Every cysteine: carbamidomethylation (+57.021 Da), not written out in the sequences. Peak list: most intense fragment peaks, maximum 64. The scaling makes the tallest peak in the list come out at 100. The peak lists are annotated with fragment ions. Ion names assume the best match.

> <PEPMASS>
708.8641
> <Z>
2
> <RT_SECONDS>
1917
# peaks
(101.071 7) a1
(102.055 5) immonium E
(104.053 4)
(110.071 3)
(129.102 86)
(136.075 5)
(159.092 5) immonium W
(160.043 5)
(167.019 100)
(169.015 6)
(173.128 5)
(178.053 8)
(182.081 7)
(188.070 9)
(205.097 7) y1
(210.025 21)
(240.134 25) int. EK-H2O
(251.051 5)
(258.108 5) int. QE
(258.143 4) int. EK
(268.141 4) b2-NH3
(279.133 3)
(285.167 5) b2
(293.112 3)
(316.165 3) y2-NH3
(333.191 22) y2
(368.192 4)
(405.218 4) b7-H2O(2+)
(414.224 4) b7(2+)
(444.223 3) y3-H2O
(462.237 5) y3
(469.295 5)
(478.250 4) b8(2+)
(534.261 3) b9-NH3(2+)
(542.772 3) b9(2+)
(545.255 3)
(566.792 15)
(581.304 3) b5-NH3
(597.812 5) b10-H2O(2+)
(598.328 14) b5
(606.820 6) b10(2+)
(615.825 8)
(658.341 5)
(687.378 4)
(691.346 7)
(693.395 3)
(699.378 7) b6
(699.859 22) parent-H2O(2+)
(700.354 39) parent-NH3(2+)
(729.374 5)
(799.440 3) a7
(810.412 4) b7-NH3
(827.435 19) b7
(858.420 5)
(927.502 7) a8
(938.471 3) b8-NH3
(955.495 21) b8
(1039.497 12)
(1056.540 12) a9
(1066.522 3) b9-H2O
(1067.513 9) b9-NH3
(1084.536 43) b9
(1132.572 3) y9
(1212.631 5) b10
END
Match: QRLAETQQEKW (99%)
Mods: none; Calculated monoisotopic mass: 1415.7157 Da; Mass error: -1.5 ppm; Protein match: GRIP1-associated protein 1 (GRIPAP1, Q4V328); Taxon: Homo sapiens; Observed mass: 1415.714 Da; Order not fixed by the main ion series: Q1-R2, L3-E5

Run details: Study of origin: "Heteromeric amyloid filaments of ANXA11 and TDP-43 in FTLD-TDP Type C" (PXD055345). The sample under study is from Homo sapiens. Protease for the digest: chymotrypsin. Instrument and fragmentation method: Q Exactive Plus, HCD.